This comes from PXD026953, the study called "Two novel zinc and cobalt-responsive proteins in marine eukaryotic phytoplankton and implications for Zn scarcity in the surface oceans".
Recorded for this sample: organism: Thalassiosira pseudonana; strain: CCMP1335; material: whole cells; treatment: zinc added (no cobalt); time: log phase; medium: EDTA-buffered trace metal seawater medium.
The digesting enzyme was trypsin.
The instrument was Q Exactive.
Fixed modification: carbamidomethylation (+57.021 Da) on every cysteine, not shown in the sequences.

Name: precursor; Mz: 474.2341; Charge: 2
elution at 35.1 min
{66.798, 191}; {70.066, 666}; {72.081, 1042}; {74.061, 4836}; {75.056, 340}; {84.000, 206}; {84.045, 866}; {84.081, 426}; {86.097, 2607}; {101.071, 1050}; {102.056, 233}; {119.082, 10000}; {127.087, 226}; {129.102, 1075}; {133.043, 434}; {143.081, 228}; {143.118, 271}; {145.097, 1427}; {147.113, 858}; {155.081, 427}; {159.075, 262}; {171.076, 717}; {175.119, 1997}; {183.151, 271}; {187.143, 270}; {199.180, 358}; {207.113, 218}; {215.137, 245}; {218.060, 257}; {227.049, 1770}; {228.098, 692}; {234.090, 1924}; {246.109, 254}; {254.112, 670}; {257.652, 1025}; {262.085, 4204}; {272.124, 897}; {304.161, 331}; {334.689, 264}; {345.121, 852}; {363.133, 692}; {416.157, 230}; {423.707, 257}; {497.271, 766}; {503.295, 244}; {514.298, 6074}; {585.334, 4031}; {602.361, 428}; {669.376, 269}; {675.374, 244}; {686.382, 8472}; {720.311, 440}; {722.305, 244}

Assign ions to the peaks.
y1 = 175.119, y2 = 304.161, y4 = 514.298, y4^2+ = 257.652, y5 = 585.334, y6 = 686.382, y7^2+ = 423.707, b2 = 262.085, b3 = 363.133, y4-NH3 = 497.271, y6-H2O^2+ = 334.689, b3-H2O = 345.121, b4-H2O = 416.157, a1 = 74.061, a2 = 234.090, immonium P = 70.066, immonium E-H2O = 84.045, immonium L/I = 86.097, immonium E = 102.056, immonium C(cam) = 133.043

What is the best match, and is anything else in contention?
1. TCTAPIER (0.99)

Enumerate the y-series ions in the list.
y1, y2, y4, y5, y6 and y7.

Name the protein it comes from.
ADP/ATP translocase (ANT1, B8BR30, Thalassiosira pseudonana), residues 20 to 27 (other genes whose proteins hold it: 2).

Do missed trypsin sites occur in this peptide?
The peptide contains none.